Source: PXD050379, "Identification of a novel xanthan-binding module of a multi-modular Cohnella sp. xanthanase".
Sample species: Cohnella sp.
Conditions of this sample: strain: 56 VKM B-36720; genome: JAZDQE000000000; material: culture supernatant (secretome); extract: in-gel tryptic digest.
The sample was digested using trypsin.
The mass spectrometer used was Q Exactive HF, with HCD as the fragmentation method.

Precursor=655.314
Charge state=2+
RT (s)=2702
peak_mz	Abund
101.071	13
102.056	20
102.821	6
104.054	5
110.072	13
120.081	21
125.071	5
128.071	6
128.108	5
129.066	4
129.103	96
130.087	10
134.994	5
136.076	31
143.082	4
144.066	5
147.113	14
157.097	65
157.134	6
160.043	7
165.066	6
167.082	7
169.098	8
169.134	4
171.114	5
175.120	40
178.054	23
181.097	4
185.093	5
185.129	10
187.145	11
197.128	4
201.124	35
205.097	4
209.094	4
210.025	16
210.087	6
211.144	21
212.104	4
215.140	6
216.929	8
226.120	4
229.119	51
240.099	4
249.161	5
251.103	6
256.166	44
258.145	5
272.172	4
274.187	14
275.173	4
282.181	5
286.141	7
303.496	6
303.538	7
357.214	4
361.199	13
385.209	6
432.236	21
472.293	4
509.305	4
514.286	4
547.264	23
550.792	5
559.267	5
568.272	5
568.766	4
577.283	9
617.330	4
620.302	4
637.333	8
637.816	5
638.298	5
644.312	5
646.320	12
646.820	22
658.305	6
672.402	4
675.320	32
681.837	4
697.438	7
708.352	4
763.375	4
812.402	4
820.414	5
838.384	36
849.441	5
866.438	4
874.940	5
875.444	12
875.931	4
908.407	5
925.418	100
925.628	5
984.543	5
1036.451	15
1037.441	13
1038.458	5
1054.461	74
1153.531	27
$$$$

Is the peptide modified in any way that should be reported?
Negative.

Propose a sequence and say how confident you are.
{"GVVESYQDAWR": "very strong, 99%"}

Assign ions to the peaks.
- 101.071: immonium Q
- 102.056: immonium E
- 129.103: a2
- 136.076: immonium Y
- 157.097: b2
- 175.120: y1
- 201.124: int(VE-28)
- 229.119: int(VE)
- 251.103: int(SY)
- 256.166: b3
- 357.214: a4
- 361.199: y2
- 385.209: b4
- 432.236: y3
- 547.264: y4
- 675.320: y5
- 838.384: y6
- 925.418: y7
- 1036.451: y8-18
- 1037.441: y8-17
- 1054.461: y8
- 1153.531: y9

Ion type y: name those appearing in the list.
y1, y2, y3, y4, y5, y6, y7, y8 and y9.

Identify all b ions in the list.
b2, b3 and b4.